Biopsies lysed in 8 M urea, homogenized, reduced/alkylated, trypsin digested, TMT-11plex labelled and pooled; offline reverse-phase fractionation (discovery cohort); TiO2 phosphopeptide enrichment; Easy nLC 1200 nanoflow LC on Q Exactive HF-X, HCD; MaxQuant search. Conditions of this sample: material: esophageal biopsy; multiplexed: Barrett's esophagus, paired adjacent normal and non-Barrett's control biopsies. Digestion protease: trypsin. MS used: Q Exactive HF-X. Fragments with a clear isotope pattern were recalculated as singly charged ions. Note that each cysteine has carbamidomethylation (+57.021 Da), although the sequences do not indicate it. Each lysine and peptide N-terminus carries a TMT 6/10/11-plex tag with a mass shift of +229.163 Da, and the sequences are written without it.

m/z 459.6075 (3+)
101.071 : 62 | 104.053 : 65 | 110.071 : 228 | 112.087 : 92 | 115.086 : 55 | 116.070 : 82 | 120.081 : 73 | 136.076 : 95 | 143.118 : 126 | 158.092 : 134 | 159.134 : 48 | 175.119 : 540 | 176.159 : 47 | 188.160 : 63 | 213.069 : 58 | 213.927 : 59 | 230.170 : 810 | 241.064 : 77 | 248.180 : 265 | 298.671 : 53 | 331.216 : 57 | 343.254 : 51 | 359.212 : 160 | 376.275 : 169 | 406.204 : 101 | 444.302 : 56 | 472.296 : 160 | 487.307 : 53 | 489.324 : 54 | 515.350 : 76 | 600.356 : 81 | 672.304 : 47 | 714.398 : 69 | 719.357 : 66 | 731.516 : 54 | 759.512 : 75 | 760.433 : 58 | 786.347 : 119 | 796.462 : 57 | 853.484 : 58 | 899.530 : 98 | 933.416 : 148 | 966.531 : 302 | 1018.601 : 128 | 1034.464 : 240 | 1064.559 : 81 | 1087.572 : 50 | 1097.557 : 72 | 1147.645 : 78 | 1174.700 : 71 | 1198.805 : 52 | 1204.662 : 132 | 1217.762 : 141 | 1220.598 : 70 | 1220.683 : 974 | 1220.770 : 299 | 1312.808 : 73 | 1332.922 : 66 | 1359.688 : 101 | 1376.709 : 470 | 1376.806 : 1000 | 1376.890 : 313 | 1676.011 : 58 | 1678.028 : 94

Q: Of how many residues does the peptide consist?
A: Its length is 7 residues.

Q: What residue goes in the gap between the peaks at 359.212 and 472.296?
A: The step is 113.084; leucine or isoleucine (L/I) has residue mass 113.084 and matches it.

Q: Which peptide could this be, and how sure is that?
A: {"ELQNMKR": 0.95}

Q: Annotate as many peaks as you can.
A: 175.119 [y1], 1018.601 [y6], 359.212 [b1], 472.296 [b2], 600.356 [b3], 714.398 [b4], 158.092 [y1-NH3], 515.350 [y2-NH3], 760.433 [y4-NH3], 331.216 [a1], 444.302 [a2], 1376.806 [precursor], 101.071 [immonium Q], 104.053 [immonium M], 112.087 [immonium R-NH3], 230.170 [cleaved tag]

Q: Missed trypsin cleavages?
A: The count is 1, after K6.